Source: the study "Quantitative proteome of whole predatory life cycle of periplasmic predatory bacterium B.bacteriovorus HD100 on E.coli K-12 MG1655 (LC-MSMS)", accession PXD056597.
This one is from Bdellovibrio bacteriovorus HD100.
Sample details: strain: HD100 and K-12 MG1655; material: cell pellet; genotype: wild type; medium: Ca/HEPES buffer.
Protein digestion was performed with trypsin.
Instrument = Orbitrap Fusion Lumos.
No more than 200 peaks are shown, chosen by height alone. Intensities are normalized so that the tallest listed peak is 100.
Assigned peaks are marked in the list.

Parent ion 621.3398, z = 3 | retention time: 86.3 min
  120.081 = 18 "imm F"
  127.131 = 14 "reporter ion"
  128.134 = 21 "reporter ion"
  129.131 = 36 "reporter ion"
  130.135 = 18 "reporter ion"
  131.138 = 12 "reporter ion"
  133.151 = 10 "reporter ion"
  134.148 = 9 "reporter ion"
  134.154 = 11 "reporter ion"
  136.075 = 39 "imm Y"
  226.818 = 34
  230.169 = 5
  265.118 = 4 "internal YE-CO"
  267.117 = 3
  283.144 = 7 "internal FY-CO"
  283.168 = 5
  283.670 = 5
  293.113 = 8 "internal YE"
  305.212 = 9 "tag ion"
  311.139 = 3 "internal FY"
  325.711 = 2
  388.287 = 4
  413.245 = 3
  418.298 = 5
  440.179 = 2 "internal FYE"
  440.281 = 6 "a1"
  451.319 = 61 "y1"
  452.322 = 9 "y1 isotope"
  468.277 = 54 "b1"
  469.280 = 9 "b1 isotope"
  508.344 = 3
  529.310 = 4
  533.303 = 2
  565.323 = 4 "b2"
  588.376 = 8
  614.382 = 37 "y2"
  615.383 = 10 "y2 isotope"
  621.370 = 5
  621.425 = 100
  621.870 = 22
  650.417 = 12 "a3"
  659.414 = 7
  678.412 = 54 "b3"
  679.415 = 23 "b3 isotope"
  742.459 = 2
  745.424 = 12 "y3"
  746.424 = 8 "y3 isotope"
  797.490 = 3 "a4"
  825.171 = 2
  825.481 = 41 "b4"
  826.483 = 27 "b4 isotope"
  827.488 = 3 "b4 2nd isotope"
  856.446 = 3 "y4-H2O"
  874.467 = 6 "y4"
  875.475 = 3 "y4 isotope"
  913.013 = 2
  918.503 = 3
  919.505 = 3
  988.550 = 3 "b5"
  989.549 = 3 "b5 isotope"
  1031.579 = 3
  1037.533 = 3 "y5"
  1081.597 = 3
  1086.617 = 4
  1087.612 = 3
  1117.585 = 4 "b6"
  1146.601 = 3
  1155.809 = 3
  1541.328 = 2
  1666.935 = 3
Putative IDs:
#1 [TMTpro]-YPIFYEMYK[TMTpro] 0.99
PTMs: a TMTpro tag on the N-terminus and a TMTpro tag on K9; Elemental formula: C79[13C]14H134N12[15N]4O21S; Monoisotopic mass: 1860.9981 Da; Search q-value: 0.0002; Protein match: Ribonucleoside-diphosphate reductase subunit beta (nrdB, Q6MLM4); Protein positions: 20-28; Neutral mass: 1860.998 Da; Residues the ladder does not order: none